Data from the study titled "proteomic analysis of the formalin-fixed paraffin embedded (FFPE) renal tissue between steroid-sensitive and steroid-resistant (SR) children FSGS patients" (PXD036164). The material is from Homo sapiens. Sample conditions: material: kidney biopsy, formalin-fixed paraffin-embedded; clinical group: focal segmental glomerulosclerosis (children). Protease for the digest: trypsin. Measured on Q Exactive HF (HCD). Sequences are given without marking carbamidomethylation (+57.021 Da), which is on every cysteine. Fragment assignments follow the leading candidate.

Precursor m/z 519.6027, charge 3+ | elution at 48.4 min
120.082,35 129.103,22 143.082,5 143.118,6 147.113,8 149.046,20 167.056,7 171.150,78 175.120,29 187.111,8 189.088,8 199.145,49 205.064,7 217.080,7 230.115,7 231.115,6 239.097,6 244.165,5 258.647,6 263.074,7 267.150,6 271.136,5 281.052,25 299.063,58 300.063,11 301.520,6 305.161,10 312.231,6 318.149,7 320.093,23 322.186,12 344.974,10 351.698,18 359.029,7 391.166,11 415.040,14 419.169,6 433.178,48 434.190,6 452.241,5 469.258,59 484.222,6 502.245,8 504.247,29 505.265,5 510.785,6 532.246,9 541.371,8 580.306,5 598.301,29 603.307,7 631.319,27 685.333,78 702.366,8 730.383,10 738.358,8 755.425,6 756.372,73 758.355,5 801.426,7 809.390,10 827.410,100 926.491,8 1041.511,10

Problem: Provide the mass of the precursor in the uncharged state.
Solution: Neutral mass: 1555.786 Da; formula: (m/z − 1.00728) × 3.

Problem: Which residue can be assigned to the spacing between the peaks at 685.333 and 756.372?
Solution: The spacing comes out at 71.039. That corresponds to alanine (A), residue mass 71.037.

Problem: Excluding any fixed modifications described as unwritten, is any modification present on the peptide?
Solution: Yes, namely oxidation on M5.

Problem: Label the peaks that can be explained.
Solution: 175.120 = y1+, 322.186 = y2+, 469.258 = y3+, 598.301 = y4+, 685.333 = y5+, 756.372 = y6+, 827.410 = y7+, 1041.511 = y9+, 199.145 = b2+, 312.231 = b3+, 631.319 = b6+, 730.383 = b7+, 801.426 = b8+, 305.161 = y2-NH3+, 738.358 = y6-H2O+, 171.150 = a2+, 143.082 = int AA, 205.064 = int GM[Oxidation], 230.115 = int AAS, 318.149 = int IGM[Oxidation], 320.093 = int GM[Oxidation]D, 433.178 = int IGM[Oxidation]D, 120.082 = immonium F

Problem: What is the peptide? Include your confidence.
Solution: VVIGM[Oxidation]DVAASEFFR
Assignment confidence: secure, 99%

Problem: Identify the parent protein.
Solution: Alpha-enolase (ENO1, P06733), residues 240 to 253.

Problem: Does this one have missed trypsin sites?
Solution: None.

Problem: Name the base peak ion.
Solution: The peak at m/z 827.410 is assigned to y7+, which represents the last 7 residues (AASEFFR), charge 1+.